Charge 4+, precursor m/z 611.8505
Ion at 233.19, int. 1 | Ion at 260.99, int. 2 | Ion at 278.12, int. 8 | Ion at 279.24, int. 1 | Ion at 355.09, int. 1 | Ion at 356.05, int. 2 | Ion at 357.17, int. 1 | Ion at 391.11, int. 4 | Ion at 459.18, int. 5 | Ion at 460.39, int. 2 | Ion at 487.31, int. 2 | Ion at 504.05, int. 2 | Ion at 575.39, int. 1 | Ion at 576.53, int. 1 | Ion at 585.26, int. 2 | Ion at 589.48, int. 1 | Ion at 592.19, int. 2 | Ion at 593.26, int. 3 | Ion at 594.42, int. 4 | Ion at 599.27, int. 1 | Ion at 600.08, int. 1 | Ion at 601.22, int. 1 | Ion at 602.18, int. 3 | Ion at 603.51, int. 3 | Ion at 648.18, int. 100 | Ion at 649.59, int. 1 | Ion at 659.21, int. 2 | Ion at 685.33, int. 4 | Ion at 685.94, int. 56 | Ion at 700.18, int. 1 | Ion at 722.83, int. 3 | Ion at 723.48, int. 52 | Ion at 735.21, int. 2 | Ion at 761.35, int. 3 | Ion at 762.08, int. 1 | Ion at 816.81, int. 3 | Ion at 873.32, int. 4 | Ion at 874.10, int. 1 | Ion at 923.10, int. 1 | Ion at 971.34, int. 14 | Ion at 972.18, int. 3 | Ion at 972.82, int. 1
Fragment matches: y10++ 602.18 | y14++ 816.81 | y15++ 873.32 | y19+++ 723.48 | y20+++ 761.35 | b2 278.12 | b3 391.11 | b4 504.05 | y10-H2O++ 593.26 | y17+++ or b17+++ 648.18 | y17++ or b17++ 971.34
Peptide call: YNIIPVLSDILQESVKEKVTR (almost certain)
Modified residues: none; Formula: C110H186N28O34; Calculated monoisotopic mass: 2443.3686 Da; Matched intensity: 64%; Bonds covered: 7 of 20; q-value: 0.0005; Source protein: V-type proton ATPase subunit H (Atp6v1h, Q8BVE3); Protein positions: 263-283; Organism: Mus musculus; Precursor neutral mass: 2443.373 Da; Residues whose order the peaks leave open: P5-V6, S8-L11, Q12-R21

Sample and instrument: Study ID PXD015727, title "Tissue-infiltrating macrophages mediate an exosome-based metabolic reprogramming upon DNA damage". The specimen is from Mus musculus. Sample conditions: run type: fraction series; material: bone marrow-derived macrophage conditioned medium; medium: serum-free medium; time: 24 hours culture; extract: SDS-PAGE gel slices, in-gel trypsin digest. Digestion of the proteins employed trypsin. Data acquired on LTQ Orbitrap. Fragment tolerance: 0.5 m/z.